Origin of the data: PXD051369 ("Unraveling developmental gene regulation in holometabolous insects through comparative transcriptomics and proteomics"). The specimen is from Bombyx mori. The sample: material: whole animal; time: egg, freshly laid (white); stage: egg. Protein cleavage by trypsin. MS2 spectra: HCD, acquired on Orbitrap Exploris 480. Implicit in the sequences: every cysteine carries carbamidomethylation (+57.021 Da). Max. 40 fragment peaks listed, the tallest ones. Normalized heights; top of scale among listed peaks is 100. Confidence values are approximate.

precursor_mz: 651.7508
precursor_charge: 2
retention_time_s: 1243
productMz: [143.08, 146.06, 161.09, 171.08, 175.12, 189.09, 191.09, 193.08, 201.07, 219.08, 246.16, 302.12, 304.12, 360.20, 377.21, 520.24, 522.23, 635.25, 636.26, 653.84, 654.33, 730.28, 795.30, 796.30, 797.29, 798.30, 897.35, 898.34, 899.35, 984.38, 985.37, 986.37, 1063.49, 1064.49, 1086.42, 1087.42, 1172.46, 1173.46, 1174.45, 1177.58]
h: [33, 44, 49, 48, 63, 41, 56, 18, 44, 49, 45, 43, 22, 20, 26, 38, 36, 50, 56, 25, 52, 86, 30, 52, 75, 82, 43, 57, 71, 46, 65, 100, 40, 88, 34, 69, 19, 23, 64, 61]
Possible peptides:
1. MSTSTCN[Deamidated]CNAR (90%)
2. MSTSTCNCN[Deamidated]AR (5%)
The peaks do not settle the modification site.
Molecular formula: C46H79N17O21S3
Calculated mass: 1301.4799 Da
Error: +5.5 ppm
Observed mass: 1301.487 Da
Residues the ladder does not order: M1-S2, T3-T5
Ions assigned (first sequence):
y1: 175.12
a2: 191.09
b2-H2O: 201.07
b2: 219.08
y2: 246.16
b3-H2O: 302.12
y3: 360.20
y4: 520.24
y5: 635.25
y6: 795.30